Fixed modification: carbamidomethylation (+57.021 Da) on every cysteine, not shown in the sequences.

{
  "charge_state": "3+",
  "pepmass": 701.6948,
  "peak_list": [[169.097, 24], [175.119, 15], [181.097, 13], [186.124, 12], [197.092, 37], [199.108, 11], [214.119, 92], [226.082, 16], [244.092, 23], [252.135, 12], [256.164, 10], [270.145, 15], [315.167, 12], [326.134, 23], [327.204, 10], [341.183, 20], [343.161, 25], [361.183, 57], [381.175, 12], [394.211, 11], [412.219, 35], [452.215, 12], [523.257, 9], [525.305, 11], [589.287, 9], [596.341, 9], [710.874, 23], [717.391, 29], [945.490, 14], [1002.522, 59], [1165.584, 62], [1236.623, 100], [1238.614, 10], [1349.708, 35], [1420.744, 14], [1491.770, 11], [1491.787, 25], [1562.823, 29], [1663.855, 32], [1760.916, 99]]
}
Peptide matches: {"VNEPTAAAIAYGLDKLDGER": 0.99}
Modifications: none | Elemental formula: C91H147N25O32 | Calculated monoisotopic mass: 2102.0644 Da | Precursor error: -0.9 ppm | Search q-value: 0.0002 | Termini: one end was not made by the enzyme | Order not fixed by the main ion series: V1-N2, L13-D14, L16-D17, G18-E19
Interpreted peaks:
| m/z | ion |
|---|---|
| 1236.623 | y_11 |
| 1760.916 | y_17 |
| 214.119 | b_2 |
| 1165.584 | y_10 |
| 1002.522 | y_9 |
| 361.183 | y_3 |
| 197.092 | b_2-NH3 |
| 1349.708 | y_12 |
| 412.219 | PTAAA internal |
| 1663.855 | y_16 |
| 1562.823 | y_15 |
| 717.391 | y_6 |
| 343.161 | b_3 |
| 1491.787 | y_14 |
| 244.092 | NE internal |
| 710.874 | y_13²⁺ |
| 326.134 | b_3-NH3 |
| 341.183 | PTAA internal |
| 226.082 | NE-H2O internal |
| 270.145 | PTA internal |
| 175.119 | y_1 |
| 1420.744 | y_13 |
| 945.490 | y_8 |
| 181.097 | y_3²⁺ |
| 252.135 | PTA-H2O internal |
| 315.167 | a_3 |
| 186.124 | a_2 |
| 525.305 | PTAAAI internal |
| 199.108 | PT internal |
| 256.164 | AAI internal |
| 327.204 | AAAI internal |
| 589.287 | y_5 |
| 523.257 | b_5-H2O |

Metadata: Sample species: Verticillium dahliae JR2. The peptides result from digestion with trypsin. Spectra from Q Exactive HF. Peaks come from MaxQuant's processed lists, in which most multiply charged fragments are given as 1+.